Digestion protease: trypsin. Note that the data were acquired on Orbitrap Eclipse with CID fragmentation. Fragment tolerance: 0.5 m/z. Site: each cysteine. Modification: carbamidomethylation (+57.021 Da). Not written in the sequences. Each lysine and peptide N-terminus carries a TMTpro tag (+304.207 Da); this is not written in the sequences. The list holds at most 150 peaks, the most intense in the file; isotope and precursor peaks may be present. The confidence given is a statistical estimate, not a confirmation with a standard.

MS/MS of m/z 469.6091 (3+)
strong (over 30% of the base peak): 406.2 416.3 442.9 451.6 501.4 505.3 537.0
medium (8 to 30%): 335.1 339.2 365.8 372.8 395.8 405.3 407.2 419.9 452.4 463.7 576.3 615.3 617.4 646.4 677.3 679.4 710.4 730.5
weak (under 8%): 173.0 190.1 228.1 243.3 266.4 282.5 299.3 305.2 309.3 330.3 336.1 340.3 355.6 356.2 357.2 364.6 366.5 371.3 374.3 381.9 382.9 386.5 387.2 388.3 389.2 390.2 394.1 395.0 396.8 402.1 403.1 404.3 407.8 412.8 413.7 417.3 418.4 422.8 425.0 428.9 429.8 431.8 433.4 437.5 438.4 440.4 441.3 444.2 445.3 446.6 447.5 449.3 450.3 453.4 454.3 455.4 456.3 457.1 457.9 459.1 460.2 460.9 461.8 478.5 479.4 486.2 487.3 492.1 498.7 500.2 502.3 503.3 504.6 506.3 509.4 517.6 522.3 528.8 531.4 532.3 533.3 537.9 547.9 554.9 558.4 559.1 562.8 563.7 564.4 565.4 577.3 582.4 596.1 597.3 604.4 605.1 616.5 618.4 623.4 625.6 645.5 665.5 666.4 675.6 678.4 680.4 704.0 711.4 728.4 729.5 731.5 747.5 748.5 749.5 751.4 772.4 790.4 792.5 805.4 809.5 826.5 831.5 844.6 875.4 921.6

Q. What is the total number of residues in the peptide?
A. The peptide has 11 residues.

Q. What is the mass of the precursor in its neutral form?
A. 1405.805 Da; that is (m/z − 1.00728) times 3.

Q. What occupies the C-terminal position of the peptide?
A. Arginine, R.

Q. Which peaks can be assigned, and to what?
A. 335.1 = y2, 406.2 = y3, 505.3 = y4, 576.3 = y5, 677.3 = y6, 339.2 = y6²⁺, 790.4 = y7, 395.8 = y7²⁺, 433.4 = b2, 617.4 = b4, 730.5 = b5, 365.8 = b5²⁺, 416.3 = b6²⁺, 501.4 = b8²⁺, 537.0 = b9²⁺, 442.9 = b7-H2O²⁺, 405.3 = a2, 463.7 = prec-H2O³⁺, 407.2 = y3+i, 506.3 = y4+i, 577.3 = y5+i, 618.4 = b4+i, 678.4 = y6+i, 731.5 = b5+i

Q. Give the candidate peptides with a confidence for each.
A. GAALITAVACR
Match probability: 99%
Competing matches: none close

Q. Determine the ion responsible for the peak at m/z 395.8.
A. That's y7²⁺ at m/z 395.8, in other words the last 7 residues (ITAVACR), charge 2+.

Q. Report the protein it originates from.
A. Hexokinase-2 (HK2, P52789), residues 900 to 910.

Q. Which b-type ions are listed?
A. b2, b4, b5, b6, b8 and b9.

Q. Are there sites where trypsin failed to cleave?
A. There are none.